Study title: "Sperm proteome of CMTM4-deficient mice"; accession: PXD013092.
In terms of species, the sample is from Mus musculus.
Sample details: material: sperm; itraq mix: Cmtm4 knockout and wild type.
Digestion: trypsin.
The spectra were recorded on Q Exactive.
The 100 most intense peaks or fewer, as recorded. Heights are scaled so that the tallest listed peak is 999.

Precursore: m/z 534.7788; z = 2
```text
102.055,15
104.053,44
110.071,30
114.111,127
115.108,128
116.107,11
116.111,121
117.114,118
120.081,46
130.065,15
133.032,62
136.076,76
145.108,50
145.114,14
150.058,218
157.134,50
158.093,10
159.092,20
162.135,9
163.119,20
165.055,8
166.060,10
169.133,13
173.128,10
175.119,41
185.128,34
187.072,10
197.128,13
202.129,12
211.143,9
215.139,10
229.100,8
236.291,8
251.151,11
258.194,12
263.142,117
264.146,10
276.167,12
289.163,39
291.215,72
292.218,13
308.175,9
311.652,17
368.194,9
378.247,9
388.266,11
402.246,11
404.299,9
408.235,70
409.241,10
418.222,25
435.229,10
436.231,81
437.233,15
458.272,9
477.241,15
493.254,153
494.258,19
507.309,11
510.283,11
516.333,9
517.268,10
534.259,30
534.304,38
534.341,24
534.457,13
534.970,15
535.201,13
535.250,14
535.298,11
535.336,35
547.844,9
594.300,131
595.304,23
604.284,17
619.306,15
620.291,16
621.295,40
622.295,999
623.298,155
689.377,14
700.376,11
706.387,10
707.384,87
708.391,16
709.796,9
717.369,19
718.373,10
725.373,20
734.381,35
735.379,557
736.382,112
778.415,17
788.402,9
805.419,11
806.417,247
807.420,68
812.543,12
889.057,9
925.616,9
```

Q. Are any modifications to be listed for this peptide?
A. Yes, the peptide has an iTRAQ 4-plex tag on the N-terminus.

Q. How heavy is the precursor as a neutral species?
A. (m/z − 1.00728) × 2 = 1067.543 Da.

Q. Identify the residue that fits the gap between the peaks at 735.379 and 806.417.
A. Peak-to-peak difference 71.038; matches alanine (A), residue mass 71.037.

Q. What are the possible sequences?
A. [iTRAQ4plex]-GSFGELALM (prob. 99%)

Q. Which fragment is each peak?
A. 622.295: b5; 735.379: b6; 806.417: b7; 150.058: y1; 623.298: b5 iso1; 493.254: b4; 594.300: a5; 115.108: tag reporter; 114.111: tag reporter; 116.111: tag reporter; 117.114: tag reporter; 263.142: y2; 736.382: b6 iso1; 707.384: a6; 436.231: b3; 408.235: a3; 807.420: b7 iso1; 145.108: cleaved tag; 157.134: LA-28 internal; 120.081: Imm-F; 104.053: Imm-M; 289.163: b2; 185.128: LA internal; 418.222: b3-18; 595.304: a5 iso1; 717.369: b6-18; 494.258: b4 iso1; 604.284: b5-18; 708.391: a6 iso1; 437.233: b3 iso1; 102.055: Imm-E; 202.129: b1; 116.107: tag reporter; 264.146: y2 iso1; 409.241: a3 iso1; 718.373: b6-18 iso1; 187.072: GE internal; 788.402: b7-18

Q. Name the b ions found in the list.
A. b1, b2, b3, b4, b5, b6 and b7.

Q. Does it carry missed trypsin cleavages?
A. The peptide contains none.

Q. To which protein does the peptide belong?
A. cAMP-dependent protein kinase type II-alpha regulatory subunit (Prkar2a, P12367), residues 201 to 209 (not unique: other genes encoding it, 1).

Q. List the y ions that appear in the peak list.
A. y1 and y2.